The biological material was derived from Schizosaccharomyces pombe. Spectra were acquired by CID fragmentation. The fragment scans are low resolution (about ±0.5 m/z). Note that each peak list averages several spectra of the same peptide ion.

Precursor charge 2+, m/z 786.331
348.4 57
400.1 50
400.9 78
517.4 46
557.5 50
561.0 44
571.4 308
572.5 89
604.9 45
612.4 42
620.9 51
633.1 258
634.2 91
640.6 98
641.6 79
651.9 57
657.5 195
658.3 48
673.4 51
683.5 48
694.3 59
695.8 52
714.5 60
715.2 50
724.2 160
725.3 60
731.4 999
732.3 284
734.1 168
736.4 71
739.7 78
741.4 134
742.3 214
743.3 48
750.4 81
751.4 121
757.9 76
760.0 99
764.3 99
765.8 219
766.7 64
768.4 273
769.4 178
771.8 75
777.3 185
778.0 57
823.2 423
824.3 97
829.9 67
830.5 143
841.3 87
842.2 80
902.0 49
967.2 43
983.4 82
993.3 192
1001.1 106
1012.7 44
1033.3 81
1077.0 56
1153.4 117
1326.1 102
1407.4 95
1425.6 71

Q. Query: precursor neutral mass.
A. 1570.647 Da, where the mass equals 2 times (m/z − 1.00728).

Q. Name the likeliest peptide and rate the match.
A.
  EEC[Carbamidomethyl]C[Carbamidomethyl]YVC[Carbamidomethyl]PDIVK	almost certain

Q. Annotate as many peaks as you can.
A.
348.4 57 ?
400.1 50 ?
400.9 78 b3-H2O
517.4 46 ?
557.5 50 ?
561.0 44 b4-H2O
571.4 308 y5
572.5 89 y5 isotope
604.9 45 ?
612.4 42 ?
620.9 51 ?
633.1 258 ?
634.2 91 ?
640.6 98 ?
641.6 79 ?
651.9 57 ?
657.5 195 y10^2+
658.3 48 ?
673.4 51 ?
683.5 48 ?
694.3 59 ?
695.8 52 ?
714.5 60 ?
715.2 50 ?
724.2 160 b5-H2O
725.3 60 b5-H2O isotope
731.4 999 y6
732.3 284 y6 isotope
734.1 168 ?
736.4 71 ?
739.7 78 ?
741.4 134 ?
742.3 214 b5
743.3 48 b5 isotope
750.4 81 ?
751.4 121 ?
757.9 76 ?
760.0 99 ?
764.3 99 ?
765.8 219 ?
766.7 64 ?
768.4 273 ?
769.4 178 ?
771.8 75 ?
777.3 185 precursor-H2O^2+
778.0 57 ?
823.2 423 b6-H2O
824.3 97 b6-H2O isotope
829.9 67 ?
830.5 143 y7
841.3 87 b6
842.2 80 ?
902.0 49 ?
967.2 43 ?
983.4 82 b7-H2O
993.3 192 y8
1001.1 106 b7
1012.7 44 ?
1033.3 81 ?
1077.0 56 ?
1153.4 117 y9
1326.1 102 ?
1407.4 95 b11-H2O
1425.6 71 ?

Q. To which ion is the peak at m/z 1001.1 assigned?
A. It is b7 at m/z 1001.1: the first 7 residues (EECCYVC), charge 1+.